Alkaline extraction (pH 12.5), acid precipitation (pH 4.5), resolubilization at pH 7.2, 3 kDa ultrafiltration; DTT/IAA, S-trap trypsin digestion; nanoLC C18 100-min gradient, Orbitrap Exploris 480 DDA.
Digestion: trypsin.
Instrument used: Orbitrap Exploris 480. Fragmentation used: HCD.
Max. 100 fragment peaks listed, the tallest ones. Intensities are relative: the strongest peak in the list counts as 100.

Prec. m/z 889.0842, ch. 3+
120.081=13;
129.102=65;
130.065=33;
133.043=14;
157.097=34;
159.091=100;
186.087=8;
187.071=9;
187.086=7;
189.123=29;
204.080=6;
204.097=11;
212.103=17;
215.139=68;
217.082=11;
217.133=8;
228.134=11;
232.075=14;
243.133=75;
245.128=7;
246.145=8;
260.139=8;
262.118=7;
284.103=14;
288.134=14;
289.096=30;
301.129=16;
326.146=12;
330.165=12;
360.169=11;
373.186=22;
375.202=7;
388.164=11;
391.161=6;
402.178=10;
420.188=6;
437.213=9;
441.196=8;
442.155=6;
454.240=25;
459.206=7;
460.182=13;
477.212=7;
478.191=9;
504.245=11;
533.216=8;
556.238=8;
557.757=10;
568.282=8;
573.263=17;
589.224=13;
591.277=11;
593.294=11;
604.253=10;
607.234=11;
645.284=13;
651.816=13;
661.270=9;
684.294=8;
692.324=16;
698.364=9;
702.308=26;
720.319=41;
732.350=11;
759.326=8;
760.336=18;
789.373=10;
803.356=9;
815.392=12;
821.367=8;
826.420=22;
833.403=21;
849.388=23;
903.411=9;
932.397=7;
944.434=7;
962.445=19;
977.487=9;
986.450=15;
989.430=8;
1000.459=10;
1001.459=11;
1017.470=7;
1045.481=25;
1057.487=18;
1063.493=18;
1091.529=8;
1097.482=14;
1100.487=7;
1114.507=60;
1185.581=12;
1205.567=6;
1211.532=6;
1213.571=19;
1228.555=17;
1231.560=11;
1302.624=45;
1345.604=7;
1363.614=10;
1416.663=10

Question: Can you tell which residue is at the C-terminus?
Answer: That is alanine (A).

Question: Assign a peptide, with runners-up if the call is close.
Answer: IESEGGFIETWNPNNKPFQC[+57.0215]AGVA 0.99

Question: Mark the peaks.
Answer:
120.081 → Imm-F
129.102 → GV-CO internal
133.043 → Imm-C(cam)
157.097 → GV internal
159.091 → Imm-W
187.071 → EG internal
189.123 → y2+
204.080 → C[+57.0215]A-CO internal
212.103 → NP internal
215.139 → a2+
217.082 → ES internal
217.133 → PF-CO internal
228.134 → y3-H2O+
232.075 → C[+57.0215]A internal
243.133 → b2+
245.128 → PF internal
246.145 → y3+
260.139 → TW-CO internal
262.118 → GGF internal
288.134 → TW internal
289.096 → QC[+57.0215] internal
301.129 → WN internal
326.146 → NPN internal
330.165 → b3+
373.186 → PFQ internal
375.202 → GGFI internal
388.164 → C[+57.0215]AGV internal
391.161 → EGGF internal
402.178 → TWN internal
441.196 → b4-H2O+
454.240 → PNNK internal
459.206 → b4+
477.212 → y5+
533.216 → PFQC[+57.0215] internal
604.253 → PFQC[+57.0215]A internal
651.816 → y12++
692.324 → a7+
698.364 → PNNKPF internal
702.308 → b7-H2O+
720.319 → b7+
815.392 → b8-H2O+
833.403 → b8+
849.388 → y8+
944.434 → b9-H2O+
962.445 → b9+
977.487 → y9+
1045.481 → b10-H2O+
1063.493 → b10+
1091.529 → y10+
1205.567 → y11+
1231.560 → b11-H2O+
1302.624 → y12+
1345.604 → b12-H2O+
1363.614 → b12+
1416.663 → y13+

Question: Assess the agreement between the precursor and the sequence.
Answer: We calculate m/z 889.0832, so the error is +1.1 ppm.